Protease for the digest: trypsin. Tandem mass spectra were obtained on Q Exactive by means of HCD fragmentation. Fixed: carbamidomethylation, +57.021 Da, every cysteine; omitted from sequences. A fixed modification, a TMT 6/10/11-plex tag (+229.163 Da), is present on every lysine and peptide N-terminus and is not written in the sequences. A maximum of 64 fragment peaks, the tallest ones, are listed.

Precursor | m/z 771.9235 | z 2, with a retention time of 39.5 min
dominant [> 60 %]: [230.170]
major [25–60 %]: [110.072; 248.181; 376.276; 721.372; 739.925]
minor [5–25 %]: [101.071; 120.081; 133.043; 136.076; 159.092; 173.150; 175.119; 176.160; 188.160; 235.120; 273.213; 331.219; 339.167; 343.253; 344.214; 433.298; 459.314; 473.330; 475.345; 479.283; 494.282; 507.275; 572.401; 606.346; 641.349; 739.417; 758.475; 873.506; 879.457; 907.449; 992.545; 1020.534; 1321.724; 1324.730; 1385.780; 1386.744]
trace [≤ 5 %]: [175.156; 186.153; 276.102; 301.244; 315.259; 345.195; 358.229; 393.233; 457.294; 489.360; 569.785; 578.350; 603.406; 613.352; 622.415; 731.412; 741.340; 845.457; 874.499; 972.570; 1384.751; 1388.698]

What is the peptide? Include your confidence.
1) NYVDWIM(ox)K (prob. 0.99)

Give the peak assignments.
230.170 is whole tag, 376.276 is y1, 739.925 is prec-CH4SO^2, 721.372 is b4, 344.214 is b1, 136.076 is immonium Y, 459.314 is y2-CH4SO, 758.475 is y4-CH4SO, 507.275 is b2, 159.092 is immonium W, 907.449 is b5, 873.506 is y5-CH4SO, 606.346 is b3, 479.283 is a2, 1020.534 is b6, 879.457 is a5, 572.401 is y3-CH4SO, 992.545 is a6, 578.350 is a3, 972.570 is y6-CH4SO

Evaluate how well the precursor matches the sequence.
Theoretical m/z = 771.9232, thus error = +0.4 ppm.

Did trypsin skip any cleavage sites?
Zero missed sites.